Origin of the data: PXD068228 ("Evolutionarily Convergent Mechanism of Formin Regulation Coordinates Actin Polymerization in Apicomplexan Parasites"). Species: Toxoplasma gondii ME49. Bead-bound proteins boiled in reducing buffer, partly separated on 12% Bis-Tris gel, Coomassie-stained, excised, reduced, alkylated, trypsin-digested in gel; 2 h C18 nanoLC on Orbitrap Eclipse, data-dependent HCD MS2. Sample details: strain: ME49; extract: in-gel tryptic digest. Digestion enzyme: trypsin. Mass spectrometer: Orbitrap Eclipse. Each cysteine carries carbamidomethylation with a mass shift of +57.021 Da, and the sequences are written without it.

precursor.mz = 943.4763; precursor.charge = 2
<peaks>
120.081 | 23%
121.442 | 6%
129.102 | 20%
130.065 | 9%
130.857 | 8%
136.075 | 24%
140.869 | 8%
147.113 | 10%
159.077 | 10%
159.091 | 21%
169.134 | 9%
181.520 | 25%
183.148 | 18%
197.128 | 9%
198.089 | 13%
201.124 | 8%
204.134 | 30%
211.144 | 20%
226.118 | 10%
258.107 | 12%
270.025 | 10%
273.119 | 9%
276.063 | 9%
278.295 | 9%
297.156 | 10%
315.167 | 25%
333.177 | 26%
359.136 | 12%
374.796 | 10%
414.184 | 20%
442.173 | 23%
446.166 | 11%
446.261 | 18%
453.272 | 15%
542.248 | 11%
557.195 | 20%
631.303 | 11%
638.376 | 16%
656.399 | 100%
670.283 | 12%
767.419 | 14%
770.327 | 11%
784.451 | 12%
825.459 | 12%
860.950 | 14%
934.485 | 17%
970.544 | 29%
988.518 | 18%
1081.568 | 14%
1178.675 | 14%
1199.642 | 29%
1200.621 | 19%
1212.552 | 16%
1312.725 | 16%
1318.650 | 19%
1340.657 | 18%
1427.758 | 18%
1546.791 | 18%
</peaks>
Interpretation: QSGWDLTQWQPLIEGK
Certainty: 0.99
Close rivals: none close
Modified residues: none
Formula: C86H128N22O26
Matched intensity: 56%
Bonds covered: 11 of 15
Protein match: RNA helicase (UPF2 interacting domain) protein (TGME49_291820, S8F0E9)
Location: 390-405
Species: Toxoplasma gondii
Precursor neutral mass: 1884.938 Da
Fragment matches:
<peaks>
120.081 | 23% "?"
121.442 | 6% "?"
129.102 | 20% "y1-18"
130.065 | 9% "?"
130.857 | 8% "?"
136.075 | 24% "?"
140.869 | 8% "?"
147.113 | 10% "y1"
159.077 | 10% "?"
159.091 | 21% "immonium W"
169.134 | 9% "?"
181.520 | 25% "?"
183.148 | 18% "int(PL-28)"
197.128 | 9% "?"
198.089 | 13% "b2-18"
201.124 | 8% "?"
204.134 | 30% "y2"
211.144 | 20% "int(PL)"
226.118 | 10% "int(QP)"
258.107 | 12% "?"
270.025 | 10% "?"
273.119 | 9% "b3"
276.063 | 9% "?"
278.295 | 9% "?"
297.156 | 10% "?"
315.167 | 25% "y3-18"
333.177 | 26% "y3"
359.136 | 12% "int(GWD)"
374.796 | 10% "?"
414.184 | 20% "?"
442.173 | 23% "b4-17"
446.166 | 11% "int(SGWD)"
446.261 | 18% "y4"
453.272 | 15% "int(PLIE)"
542.248 | 11% "?"
557.195 | 20% "b5-17"
631.303 | 11% "?"
638.376 | 16% "?"
656.399 | 100% "y6"
670.283 | 12% "b6-17"
767.419 | 14% "?"
770.327 | 11% "?"
784.451 | 12% "y7"
825.459 | 12% "?"
860.950 | 14% "?"
934.485 | 17% "?"
970.544 | 29% "y8"
988.518 | 18% "?"
1081.568 | 14% "y9-17"
1178.675 | 14% "?"
1199.642 | 29% "y10"
1200.621 | 19% "?"
1212.552 | 16% "b10-18"
1312.725 | 16% "y11"
1318.650 | 19% "?"
1340.657 | 18% "?"
1427.758 | 18% "y12"
1546.791 | 18% "?"
</peaks>